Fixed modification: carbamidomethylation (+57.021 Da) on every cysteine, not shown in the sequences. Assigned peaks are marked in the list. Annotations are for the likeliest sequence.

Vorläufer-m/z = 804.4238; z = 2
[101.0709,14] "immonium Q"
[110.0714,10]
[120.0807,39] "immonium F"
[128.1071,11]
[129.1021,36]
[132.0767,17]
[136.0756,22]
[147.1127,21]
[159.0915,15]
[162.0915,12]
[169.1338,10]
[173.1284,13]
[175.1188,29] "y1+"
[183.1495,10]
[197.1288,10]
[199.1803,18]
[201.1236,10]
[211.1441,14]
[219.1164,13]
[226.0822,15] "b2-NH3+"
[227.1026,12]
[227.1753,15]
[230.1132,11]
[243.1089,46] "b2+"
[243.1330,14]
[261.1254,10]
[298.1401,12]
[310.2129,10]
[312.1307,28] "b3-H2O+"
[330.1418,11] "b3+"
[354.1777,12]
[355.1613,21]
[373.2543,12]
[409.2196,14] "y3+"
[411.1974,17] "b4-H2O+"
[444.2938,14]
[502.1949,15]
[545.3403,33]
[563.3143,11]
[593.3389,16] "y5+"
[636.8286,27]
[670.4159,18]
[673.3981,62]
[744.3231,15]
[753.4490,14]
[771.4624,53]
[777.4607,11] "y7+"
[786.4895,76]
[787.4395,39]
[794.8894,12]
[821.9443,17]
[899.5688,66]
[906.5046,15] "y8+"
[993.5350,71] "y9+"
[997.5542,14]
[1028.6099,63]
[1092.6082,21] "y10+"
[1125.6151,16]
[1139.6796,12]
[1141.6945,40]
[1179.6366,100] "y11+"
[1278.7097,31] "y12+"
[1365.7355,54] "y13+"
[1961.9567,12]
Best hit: NQSVSVSEAIAIFSR
How sure: secure, 99%
Modifications: none
Theoretical neutral mass: 1606.8315 Da
Mass error: +1.0 ppm
Bonds covered: 10 of 14
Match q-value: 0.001
Order taken from the database: N1-Q2, A9-I10, A11-I12, F13-S14

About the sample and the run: Sample: Nicotiana benthamiana. Enzyme used for proteolysis: trypsin. Fragments with a clear isotope pattern were recalculated as singly charged ions.